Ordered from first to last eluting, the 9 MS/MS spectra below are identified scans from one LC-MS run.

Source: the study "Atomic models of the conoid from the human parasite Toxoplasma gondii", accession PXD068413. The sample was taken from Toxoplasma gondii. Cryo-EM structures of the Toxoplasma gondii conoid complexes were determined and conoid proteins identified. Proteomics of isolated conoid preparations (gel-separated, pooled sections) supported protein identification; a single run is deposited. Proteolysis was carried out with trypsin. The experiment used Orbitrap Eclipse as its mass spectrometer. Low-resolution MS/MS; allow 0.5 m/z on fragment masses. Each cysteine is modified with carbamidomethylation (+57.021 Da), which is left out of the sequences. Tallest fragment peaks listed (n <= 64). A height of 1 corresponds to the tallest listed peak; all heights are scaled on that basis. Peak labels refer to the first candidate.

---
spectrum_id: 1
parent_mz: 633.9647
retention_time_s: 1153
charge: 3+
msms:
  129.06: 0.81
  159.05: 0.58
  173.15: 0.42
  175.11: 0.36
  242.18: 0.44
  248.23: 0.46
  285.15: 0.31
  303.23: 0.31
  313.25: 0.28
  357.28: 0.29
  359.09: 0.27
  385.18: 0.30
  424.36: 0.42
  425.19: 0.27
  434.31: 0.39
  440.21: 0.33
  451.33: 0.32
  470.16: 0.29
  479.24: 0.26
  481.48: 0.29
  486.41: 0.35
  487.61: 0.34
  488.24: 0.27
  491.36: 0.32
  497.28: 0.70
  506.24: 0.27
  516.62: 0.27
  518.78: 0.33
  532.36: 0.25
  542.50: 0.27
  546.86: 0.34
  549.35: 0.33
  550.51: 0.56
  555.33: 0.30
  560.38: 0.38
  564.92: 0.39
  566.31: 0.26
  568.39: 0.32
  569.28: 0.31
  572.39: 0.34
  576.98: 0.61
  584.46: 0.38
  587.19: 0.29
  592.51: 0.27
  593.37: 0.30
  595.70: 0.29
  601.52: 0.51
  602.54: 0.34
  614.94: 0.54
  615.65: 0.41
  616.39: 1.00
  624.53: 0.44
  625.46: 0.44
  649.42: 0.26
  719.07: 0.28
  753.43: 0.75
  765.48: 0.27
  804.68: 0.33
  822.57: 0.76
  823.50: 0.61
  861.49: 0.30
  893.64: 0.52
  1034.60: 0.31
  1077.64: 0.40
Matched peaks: [(159.05, "b2+"), (359.09, "b4+"), (532.36, "y5-NH3+"), (549.35, "y5+"), (568.39, "b13++"), (576.98, "y12++"), (592.51, "a7+"), (719.07, "y15-H2O++"), (765.48, "y7+"), (822.57, "y8+"), (893.64, "y9+")]
Candidate sequences:
1. ASTVSSSQTGTAGSESISDK (90%)
Protein's organism: Toxoplasma gondii

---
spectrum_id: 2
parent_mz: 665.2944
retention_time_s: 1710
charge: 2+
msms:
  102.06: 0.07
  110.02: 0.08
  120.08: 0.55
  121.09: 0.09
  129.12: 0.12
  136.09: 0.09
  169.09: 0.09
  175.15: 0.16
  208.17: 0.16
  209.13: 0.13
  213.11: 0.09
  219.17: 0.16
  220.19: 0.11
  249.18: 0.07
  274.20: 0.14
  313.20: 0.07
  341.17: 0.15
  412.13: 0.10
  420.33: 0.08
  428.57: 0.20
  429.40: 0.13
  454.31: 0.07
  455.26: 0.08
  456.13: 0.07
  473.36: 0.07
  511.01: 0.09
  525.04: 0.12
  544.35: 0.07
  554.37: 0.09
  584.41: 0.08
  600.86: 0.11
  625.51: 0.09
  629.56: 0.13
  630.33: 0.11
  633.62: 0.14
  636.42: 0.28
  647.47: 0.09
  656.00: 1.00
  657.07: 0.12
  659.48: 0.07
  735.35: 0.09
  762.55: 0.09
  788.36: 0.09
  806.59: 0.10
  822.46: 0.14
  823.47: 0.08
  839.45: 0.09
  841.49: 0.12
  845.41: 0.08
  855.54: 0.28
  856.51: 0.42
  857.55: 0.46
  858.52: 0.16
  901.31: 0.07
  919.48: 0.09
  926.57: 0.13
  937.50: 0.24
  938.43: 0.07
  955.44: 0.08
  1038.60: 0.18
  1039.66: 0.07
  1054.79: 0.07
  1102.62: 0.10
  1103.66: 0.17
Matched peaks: [(120.08, "Imm-F"), (129.12, "y1-H2O+"), (274.20, "b3-H2O+"), (412.13, "y8++"), (420.33, "y4+"), (584.41, "y11-H2O++"), (636.42, "y6+"), (656.00, "prec-H2O++"), (735.35, "y7+"), (822.46, "y8+"), (823.47, "y8+ isotope"), (919.48, "y9-H2O+"), (937.50, "y9+"), (938.43, "y9+ isotope"), (1038.60, "y10+"), (1039.66, "y10+ isotope")]
Candidate sequences:
1. GSFTDSVSEDASK (99%)
Protein's organism: Toxoplasma gondii

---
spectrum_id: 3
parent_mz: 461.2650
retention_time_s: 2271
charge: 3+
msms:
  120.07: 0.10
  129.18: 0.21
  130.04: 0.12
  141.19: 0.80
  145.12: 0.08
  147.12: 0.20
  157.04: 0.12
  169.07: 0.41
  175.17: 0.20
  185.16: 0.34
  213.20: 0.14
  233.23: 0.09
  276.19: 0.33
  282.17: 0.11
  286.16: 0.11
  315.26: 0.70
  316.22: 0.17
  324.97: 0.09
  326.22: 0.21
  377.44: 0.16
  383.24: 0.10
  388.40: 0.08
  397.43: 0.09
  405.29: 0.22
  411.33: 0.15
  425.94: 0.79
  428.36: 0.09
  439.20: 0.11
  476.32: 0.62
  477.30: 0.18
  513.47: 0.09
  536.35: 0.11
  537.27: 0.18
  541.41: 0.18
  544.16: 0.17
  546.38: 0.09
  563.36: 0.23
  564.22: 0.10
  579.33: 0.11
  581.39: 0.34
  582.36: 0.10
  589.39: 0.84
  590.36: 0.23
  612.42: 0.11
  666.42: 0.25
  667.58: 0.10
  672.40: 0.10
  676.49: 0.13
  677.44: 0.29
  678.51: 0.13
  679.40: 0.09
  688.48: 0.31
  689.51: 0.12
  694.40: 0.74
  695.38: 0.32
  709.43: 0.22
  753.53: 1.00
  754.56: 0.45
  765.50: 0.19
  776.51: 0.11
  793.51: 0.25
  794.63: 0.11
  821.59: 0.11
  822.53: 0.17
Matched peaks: [(129.18, "a1+"), (175.17, "y1+"), (276.19, "y2+"), (286.16, "b2+"), (383.24, "b3+"), (388.40, "b7-H2O++"), (397.43, "b7++"), (405.29, "y3+"), (476.32, "y4+"), (477.30, "y4+ isotope"), (563.36, "b5-H2O+"), (564.22, "b5-H2O+ isotope"), (581.39, "b5+"), (582.36, "b5+ isotope"), (589.39, "y5+"), (590.36, "y5+ isotope"), (688.48, "y6+"), (689.51, "y6+ isotope"), (694.40, "b6+"), (695.38, "b6+ isotope"), (793.51, "b7+"), (794.63, "b7+ isotope")]
Candidate sequences:
1. REPPTLVLAETR (99%)
Protein's organism: Toxoplasma gondii

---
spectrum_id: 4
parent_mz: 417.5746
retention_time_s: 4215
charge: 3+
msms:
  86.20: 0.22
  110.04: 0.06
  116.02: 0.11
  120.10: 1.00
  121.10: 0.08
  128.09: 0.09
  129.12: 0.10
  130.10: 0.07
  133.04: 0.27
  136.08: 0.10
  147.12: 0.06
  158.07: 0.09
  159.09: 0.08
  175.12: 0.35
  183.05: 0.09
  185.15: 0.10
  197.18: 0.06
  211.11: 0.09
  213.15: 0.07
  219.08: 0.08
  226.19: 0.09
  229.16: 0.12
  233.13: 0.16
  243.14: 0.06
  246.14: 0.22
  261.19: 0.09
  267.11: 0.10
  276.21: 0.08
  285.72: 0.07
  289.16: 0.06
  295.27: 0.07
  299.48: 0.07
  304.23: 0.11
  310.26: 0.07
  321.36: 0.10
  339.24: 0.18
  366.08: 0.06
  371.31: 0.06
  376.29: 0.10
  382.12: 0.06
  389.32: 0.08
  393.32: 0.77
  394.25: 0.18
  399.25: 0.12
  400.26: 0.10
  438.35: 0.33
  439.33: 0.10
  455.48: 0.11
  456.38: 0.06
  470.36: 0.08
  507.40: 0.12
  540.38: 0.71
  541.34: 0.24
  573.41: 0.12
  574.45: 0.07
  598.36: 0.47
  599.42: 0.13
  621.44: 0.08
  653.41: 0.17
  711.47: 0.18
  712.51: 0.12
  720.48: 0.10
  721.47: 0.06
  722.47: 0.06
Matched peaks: [(86.20, "Imm-L/I"), (120.10, "Imm-F"), (158.07, "y1-NH3+"), (175.12, "y1+"), (197.18, "y3++"), (226.19, "b2+"), (229.16, "y2-NH3+"), (246.14, "y2+"), (339.24, "b3+"), (393.32, "y3+"), (394.25, "y3+ isotope"), (438.35, "b4+"), (439.33, "b4+ isotope"), (540.38, "y4+"), (541.34, "y4+ isotope"), (598.36, "b5+"), (599.42, "b5+ isotope"), (653.41, "y5+"), (711.47, "b6+")]
Candidate sequences:
1. KPIVCLFFAR (99%)
Protein's organism: Toxoplasma gondii

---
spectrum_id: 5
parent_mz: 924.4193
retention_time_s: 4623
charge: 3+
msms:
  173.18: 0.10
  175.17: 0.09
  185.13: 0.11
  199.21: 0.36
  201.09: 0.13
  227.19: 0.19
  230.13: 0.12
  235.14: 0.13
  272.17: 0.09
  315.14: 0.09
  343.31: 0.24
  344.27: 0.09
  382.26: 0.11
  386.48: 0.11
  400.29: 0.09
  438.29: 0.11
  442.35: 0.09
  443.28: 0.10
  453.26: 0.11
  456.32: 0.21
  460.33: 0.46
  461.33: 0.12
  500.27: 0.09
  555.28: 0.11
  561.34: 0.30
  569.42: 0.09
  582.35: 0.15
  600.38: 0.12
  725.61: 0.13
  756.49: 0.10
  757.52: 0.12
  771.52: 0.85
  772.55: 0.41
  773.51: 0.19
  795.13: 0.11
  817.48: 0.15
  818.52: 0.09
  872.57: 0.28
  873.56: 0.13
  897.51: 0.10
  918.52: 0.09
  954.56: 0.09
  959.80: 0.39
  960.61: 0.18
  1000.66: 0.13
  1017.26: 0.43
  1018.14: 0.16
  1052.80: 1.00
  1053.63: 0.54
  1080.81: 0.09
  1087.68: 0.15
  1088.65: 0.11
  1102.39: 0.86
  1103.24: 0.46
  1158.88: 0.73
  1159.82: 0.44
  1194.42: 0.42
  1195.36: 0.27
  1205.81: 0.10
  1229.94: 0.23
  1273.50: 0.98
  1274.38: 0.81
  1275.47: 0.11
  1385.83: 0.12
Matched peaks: [(173.18, "a2+"), (175.17, "y1+"), (272.17, "b3+"), (382.26, "b5-H2O+"), (386.48, "y7++"), (400.29, "b5+"), (442.35, "y4-H2O+"), (443.28, "y4-NH3+ or a6+"), (453.26, "b6-H2O+"), (460.33, "y4+"), (461.33, "y4+ isotope"), (561.34, "y5+"), (582.35, "b7-H2O+"), (600.38, "b7+"), (771.52, "y7+"), (772.55, "y7+ isotope"), (872.57, "y8+"), (873.56, "y8+ isotope"), (918.52, "prec-H2O+++"), (1000.66, "y9+"), (1087.68, "y10+"), (1088.65, "y10+ isotope"), (1158.88, "y11+"), (1159.82, "y11+ isotope")]
Candidate sequences:
1. SIAGAAELFCCSDACASQTPITPSTR (90%)
Protein's organism: Toxoplasma gondii

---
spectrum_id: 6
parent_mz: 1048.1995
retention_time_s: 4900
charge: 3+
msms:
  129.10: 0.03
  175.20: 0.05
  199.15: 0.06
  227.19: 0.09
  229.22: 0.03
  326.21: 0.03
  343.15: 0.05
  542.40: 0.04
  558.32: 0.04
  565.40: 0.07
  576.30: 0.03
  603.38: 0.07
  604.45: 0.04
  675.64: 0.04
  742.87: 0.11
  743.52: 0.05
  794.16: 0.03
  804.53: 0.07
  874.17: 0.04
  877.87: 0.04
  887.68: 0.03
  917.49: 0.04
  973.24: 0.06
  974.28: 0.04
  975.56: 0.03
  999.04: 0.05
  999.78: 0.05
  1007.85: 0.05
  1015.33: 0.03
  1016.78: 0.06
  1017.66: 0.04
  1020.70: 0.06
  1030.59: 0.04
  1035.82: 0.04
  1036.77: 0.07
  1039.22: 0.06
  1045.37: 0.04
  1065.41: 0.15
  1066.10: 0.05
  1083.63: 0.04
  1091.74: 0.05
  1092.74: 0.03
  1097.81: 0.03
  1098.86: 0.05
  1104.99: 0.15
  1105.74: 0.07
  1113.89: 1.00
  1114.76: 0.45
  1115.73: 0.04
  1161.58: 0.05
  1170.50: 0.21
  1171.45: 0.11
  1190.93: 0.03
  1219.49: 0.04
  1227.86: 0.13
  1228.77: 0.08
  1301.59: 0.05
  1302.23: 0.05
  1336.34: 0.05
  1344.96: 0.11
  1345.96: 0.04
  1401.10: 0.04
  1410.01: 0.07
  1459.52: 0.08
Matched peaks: [(175.20, "y1+"), (199.15, "a2+"), (227.19, "b2+"), (326.21, "b3+"), (542.40, "b5+"), (565.40, "y12++"), (603.38, "y6+"), (742.87, "y23+++"), (804.53, "b7+"), (874.17, "y18++"), (917.49, "b8+"), (1016.78, "y21++"), (1065.41, "y22++"), (1104.99, "y23-H2O++ or y23-NH3++"), (1113.89, "y23++"), (1170.50, "y24++"), (1227.86, "y25++"), (1344.96, "y27++")]
Candidate sequences:
1. LIVESFDLPPSPTPQTAGYPSLGGDSGAGRR (99%)
Protein's organism: Toxoplasma gondii

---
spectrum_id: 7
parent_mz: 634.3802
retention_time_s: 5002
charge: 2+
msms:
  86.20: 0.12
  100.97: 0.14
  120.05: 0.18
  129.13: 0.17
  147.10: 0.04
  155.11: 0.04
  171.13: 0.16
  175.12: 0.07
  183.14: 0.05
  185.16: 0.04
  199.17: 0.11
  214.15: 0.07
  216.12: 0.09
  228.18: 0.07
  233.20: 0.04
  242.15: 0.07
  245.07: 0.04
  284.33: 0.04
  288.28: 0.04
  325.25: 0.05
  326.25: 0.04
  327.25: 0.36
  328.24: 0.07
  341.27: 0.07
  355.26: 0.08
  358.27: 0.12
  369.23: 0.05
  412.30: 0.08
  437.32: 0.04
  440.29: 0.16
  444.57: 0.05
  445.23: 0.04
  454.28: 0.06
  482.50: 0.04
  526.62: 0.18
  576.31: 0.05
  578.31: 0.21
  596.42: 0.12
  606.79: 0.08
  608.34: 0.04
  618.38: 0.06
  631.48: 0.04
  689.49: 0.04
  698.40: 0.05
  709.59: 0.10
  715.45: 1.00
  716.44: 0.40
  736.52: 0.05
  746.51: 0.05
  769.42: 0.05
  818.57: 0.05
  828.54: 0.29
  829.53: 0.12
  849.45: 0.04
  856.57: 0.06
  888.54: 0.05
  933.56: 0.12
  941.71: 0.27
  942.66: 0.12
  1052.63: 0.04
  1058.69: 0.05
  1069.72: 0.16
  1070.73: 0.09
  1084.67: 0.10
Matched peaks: [(86.20, "Imm-L/I"), (171.13, "a2+"), (175.12, "y1+"), (199.17, "b2+"), (288.28, "y2+"), (327.25, "b3+"), (358.27, "y6++"), (412.30, "a4+"), (440.29, "b4+"), (618.38, "y5+"), (698.40, "y6-NH3+"), (715.45, "y6+"), (716.44, "y6+ isotope"), (828.54, "y7+"), (829.53, "y7+ isotope"), (941.71, "y8+"), (942.66, "y8+ isotope"), (1052.63, "y9-NH3+"), (1069.72, "y9+"), (1070.73, "y9+ isotope")]
Candidate sequences:
1. VVQLLPSWGLR (99%)
Protein's organism: Toxoplasma gondii

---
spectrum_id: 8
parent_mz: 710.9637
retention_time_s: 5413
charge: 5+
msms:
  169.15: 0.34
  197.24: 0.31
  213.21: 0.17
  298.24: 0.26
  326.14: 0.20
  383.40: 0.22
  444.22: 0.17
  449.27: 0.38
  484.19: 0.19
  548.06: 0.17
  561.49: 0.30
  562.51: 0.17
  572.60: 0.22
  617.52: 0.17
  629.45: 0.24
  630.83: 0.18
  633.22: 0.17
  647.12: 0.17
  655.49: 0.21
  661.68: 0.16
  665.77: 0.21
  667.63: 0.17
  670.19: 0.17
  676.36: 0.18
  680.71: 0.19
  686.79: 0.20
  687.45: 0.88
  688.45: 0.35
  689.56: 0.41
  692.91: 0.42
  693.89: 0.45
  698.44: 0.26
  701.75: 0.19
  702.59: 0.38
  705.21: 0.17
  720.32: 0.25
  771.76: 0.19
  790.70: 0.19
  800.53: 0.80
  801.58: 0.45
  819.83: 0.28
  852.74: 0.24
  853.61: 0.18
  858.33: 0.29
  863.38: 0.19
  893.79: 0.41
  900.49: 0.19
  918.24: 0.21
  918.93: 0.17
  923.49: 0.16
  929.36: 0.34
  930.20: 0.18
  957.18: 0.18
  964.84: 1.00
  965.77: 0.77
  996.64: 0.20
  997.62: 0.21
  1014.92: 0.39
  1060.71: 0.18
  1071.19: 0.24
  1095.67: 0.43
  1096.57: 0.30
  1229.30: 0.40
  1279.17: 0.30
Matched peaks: [(197.24, "b2-NH3+"), (298.24, "b3-NH3+"), (444.22, "b4+"), (449.27, "b8++"), (687.45, "b6+"), (688.45, "b6+ isotope"), (771.76, "y20+++"), (790.70, "y21+++"), (800.53, "b7+"), (801.58, "b7+ isotope"), (819.83, "y22+++"), (852.74, "y23+++"), (858.33, "y13++"), (893.79, "y14++"), (918.24, "y25+++"), (918.93, "b19++"), (923.49, "y7+"), (929.36, "y15++"), (964.84, "y16++"), (996.64, "b9+"), (1060.71, "y8+"), (1095.67, "b10+"), (1096.57, "b10+ isotope")]
Candidate sequences:
1. RGTEQDLPVVSGGDLVAAAEFHQLHSLCFLQR (99%)
Protein's organism: Toxoplasma gondii

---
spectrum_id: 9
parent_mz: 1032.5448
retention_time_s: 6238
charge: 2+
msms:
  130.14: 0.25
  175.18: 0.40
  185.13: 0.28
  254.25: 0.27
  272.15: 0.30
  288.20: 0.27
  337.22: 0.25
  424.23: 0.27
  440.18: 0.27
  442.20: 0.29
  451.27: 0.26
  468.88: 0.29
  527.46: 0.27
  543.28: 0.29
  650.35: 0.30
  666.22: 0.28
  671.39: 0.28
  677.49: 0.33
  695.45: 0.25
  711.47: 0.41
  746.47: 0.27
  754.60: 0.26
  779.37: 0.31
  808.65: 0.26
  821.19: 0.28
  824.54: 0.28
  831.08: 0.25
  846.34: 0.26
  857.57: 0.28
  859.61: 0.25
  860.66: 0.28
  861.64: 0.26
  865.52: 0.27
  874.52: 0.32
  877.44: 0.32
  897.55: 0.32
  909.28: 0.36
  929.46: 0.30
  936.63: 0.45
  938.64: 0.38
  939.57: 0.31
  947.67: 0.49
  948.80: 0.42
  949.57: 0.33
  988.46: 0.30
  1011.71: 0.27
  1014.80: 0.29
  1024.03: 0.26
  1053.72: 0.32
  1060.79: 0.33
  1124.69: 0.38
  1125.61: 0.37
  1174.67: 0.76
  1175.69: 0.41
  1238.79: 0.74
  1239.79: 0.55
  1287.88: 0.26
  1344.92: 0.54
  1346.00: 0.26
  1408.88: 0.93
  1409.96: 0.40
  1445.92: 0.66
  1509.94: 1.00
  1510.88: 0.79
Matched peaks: [(175.18, "y1+"), (288.20, "y2+"), (337.22, "b4-H2O+"), (424.23, "b5-H2O+"), (442.20, "b5+"), (451.27, "y3+"), (527.46, "a6+"), (695.45, "b8-H2O+"), (711.47, "y5+"), (746.47, "y13-H2O++"), (808.65, "b9-H2O+"), (824.54, "y6+"), (938.64, "y7+"), (947.67, "y17++"), (1011.71, "b11+"), (1053.72, "y8+"), (1124.69, "y9+"), (1238.79, "y10+"), (1239.79, "y10+ isotope"), (1408.88, "y12+"), (1409.96, "y12+ isotope"), (1509.94, "y13+"), (1510.88, "y13+ isotope")]
Candidate sequences:
1. LGPSSLTGLNADNILM[Oxidation]YIR (99%)
Protein's organism: Toxoplasma gondii